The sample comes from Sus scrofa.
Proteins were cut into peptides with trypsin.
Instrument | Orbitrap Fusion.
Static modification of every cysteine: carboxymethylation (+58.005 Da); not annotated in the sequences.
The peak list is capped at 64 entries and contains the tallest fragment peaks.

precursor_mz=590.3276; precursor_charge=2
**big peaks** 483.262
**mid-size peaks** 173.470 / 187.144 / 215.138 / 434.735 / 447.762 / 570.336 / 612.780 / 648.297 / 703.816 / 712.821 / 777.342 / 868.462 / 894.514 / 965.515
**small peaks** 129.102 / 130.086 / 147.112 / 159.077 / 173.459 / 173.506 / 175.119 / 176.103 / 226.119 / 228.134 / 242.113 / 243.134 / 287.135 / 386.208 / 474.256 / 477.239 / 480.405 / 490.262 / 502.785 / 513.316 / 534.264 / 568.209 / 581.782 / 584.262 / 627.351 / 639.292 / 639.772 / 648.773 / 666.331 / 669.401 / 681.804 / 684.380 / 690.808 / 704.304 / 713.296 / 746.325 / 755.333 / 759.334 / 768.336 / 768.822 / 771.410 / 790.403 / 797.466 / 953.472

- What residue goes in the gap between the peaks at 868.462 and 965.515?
  The peaks are 97.053 apart, matching proline (P) with residue mass 97.053.

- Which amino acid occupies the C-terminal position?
  Arginine, R.

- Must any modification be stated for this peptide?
  Modifications to report: none.

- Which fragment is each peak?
  175.119  y1
627.351  y5
684.380  y6
771.410  y7
386.208  y7^2
868.462  y8
434.735  y8^2
965.515  y9
483.262  y9^2
215.138  b2
474.256  y9-H2O^2
187.144  a2
226.119  internal PQ
228.134  internal NL
242.113  internal PSG

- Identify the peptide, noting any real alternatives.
  TLPPSGPQNLR
Reliability: near certain
Lower-ranked matches: none found

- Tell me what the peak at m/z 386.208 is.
  The peak at m/z 386.208 is assigned to y7^2, which represents the last 7 residues (SGPQNLR), charge 2+.

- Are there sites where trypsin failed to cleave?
  Zero missed sites.